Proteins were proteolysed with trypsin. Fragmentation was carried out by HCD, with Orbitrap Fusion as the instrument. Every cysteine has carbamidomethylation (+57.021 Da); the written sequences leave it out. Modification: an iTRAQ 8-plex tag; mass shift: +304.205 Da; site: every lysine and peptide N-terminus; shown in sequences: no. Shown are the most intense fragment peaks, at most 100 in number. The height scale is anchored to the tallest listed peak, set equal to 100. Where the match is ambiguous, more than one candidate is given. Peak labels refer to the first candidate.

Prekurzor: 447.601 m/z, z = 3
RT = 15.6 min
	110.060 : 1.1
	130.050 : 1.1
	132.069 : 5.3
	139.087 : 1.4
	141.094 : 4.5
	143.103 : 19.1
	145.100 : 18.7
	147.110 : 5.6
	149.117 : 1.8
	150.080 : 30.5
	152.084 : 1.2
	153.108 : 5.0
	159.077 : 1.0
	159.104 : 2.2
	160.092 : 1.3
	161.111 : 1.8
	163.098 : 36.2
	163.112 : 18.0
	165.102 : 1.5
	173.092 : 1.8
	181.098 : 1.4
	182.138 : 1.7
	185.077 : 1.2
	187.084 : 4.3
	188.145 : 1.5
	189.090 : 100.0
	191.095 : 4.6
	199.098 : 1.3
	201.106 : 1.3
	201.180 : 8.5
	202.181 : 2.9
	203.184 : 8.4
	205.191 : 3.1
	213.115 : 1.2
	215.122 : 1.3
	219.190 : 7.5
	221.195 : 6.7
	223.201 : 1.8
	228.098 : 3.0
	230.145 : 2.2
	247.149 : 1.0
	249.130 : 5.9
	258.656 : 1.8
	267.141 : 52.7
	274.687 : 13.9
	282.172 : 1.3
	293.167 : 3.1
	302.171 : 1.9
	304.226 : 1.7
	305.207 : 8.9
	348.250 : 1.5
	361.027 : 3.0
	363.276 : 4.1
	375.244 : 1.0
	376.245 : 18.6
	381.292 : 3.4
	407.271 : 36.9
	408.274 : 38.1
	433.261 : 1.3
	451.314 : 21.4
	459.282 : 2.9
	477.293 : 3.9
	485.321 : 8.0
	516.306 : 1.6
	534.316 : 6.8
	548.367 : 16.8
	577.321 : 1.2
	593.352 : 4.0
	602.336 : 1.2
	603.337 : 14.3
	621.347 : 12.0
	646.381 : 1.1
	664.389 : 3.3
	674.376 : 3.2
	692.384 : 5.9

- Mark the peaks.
  451.31 y1; 548.37 y2; 274.69 y2^2; 376.25 b1; 477.29 b2; 534.32 b3; 621.35 b4; 692.38 b5; 459.28 b2-H2O; 516.31 b3-H2O; 603.34 b4-H2O; 674.38 b5-H2O; 348.25 a1; 593.35 a4; 664.39 a5

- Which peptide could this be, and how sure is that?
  {"ATGSATPK": "very strong"}